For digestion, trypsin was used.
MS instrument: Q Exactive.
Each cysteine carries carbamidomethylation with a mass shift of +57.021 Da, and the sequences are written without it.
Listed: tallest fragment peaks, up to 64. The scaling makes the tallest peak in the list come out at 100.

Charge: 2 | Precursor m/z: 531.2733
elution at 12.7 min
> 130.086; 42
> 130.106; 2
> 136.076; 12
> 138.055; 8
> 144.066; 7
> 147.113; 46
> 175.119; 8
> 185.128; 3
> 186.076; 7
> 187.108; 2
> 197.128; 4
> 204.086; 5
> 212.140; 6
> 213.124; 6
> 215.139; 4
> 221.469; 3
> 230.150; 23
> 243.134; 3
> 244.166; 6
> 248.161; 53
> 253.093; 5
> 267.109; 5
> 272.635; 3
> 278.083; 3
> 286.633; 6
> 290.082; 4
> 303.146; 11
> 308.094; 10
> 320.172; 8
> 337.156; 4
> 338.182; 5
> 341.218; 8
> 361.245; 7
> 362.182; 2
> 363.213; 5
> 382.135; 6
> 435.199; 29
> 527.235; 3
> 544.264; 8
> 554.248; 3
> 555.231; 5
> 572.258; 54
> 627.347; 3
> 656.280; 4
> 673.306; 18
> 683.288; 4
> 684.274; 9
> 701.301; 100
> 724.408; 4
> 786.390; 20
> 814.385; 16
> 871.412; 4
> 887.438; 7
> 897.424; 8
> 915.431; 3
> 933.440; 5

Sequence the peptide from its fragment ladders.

The 2+ precursor at m/z 531.2733 corresponds to a neutral mass of 1060.532 Da.

y series, C-terminal residue first, counted from water plus a proton (19.018):
y1 147.113: +128.095 = K
y2 248.161: +101.048 = T
y3 361.245: +113.084 = L/I
y5 627.347: +266.102 = a gap that may be E + H (this step gives no order)
From the end of the y ladder to the whole peptide (MH+): 434.19 = a gap (residues unknown)

Starting from a proton (1.007), the b series reads from the N-terminus:
b2 320.172: +319.165 = a gap that may be R + Y (this step gives no order)
b3 435.199: +115.027 = D
b4 572.258: +137.059 = H
b5 701.301: +129.043 = E
b6 814.385: +113.084 = L/I
b7 915.431: +101.046 = T
Difference between MH+ less water and the last b ion: 128.10 = K

Result: <gap 319.165>DHELTK, incomplete where a mass is shown. L stands for leucine or isoleucine, which have the same mass.

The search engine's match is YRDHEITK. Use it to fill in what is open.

YR weighs 319.164, for the gap of 319.165.
The peptide's calculated mass is 1060.530 Da.

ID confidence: confident
Peak identities:
130.09,y1-NH3
136.08,immonium Y
147.11,y1
197.13,internal-IT-H2O
215.14,internal-IT
230.15,y2-H2O
243.13,internal-EI
248.16,y2
253.09,internal-DH
267.11,internal-HE
286.63,b4^2+
303.15,b2-NH3
320.17,b2
361.25,y3
382.14,internal-DHE
435.20,b3
544.26,a4
554.25,b4-H2O
555.23,b4-NH3
572.26,b4
627.35,y5
673.31,a5
683.29,b5-H2O
684.27,b5-NH3
701.30,b5
786.39,a6
814.39,b6
887.44,a7
897.42,b7-H2O
915.43,b7